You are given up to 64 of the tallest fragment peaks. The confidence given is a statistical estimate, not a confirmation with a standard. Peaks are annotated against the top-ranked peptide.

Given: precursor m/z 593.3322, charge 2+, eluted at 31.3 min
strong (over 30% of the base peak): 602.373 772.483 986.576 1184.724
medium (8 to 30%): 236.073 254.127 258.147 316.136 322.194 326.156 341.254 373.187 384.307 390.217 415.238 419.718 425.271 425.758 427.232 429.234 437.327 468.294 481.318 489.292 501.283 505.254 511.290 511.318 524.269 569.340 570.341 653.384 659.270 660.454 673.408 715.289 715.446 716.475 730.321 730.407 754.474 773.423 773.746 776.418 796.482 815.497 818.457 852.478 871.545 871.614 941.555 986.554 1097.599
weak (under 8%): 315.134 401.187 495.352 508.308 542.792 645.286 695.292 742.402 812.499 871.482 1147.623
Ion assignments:
390.217: y3+ +SQR
489.292: y4+ +V
602.373: y5+ +L
715.446: y6+ +L
772.483: y7+ +G
871.545: y8+ +V
986.554: y9+ +D
315.134: b3+ +AQD
796.482: b8+
373.187: y3-NH3+
754.474: y7-H2O+
1097.599: y10-NH3+
Possible sequences:
- AQDVGLLVSQR | 99%
Modifications: none
Theoretical neutral mass: 1184.6513 Da
Precursor error: -1.3 ppm
Share of listed intensity explained: 33%
Bond coverage: 7 of 10
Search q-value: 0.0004
Precursor neutral mass: 1184.650 Da
Order not fixed by the main ion series: A1-Q2, S9-R11

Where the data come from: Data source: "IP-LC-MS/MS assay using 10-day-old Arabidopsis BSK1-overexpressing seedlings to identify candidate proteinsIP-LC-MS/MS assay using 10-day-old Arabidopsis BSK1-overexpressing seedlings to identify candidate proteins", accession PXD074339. The material is from Arabidopsis thaliana. Seedling proteins extracted in sucrose/Tris buffer, anti-GFP magnetic bead immunoprecipitation, DTT reduction, iodoacetamide alkylation, trypsin digestion; Easy-nLC 1200 coupled to timsTOF Pro LC-MS/MS. The sample: material: seedlings; time: 10 days; extract: anti-GFP immunoprecipitation. The sample was digested using trypsin. Spectra were recorded on timsTOF Pro using CID fragmentation.